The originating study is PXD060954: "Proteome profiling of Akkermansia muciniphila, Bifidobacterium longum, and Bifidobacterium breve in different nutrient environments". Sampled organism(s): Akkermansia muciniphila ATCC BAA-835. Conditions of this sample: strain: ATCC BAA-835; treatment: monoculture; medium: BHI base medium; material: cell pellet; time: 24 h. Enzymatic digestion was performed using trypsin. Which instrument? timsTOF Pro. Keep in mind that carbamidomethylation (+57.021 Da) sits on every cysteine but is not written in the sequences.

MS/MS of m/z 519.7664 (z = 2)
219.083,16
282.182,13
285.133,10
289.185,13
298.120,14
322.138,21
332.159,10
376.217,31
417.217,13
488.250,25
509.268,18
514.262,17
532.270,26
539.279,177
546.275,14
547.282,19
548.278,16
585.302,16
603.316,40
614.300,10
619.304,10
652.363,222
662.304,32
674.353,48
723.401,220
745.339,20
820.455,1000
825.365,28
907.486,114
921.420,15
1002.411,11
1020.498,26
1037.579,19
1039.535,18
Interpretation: MSPALYSAAK
Assignment confidence: firm
Alternative assignments: -
Matched intensity: 81% | Bonds covered: 7 of 9 | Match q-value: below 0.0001 | Protein's organism: Akkermansia muciniphila | Neutral mass: 1037.518 Da
Peak labels: 289.185 -> y3, 376.217 -> y4, 539.279 -> y5, 652.363 -> y6, 723.401 -> y7, 820.455 -> y8, 907.486 -> y9, 219.083 -> b2, 298.120 -> b3-H2O, 282.182 -> int PAL, 322.138 -> int YSA, 532.270 -> int PALYS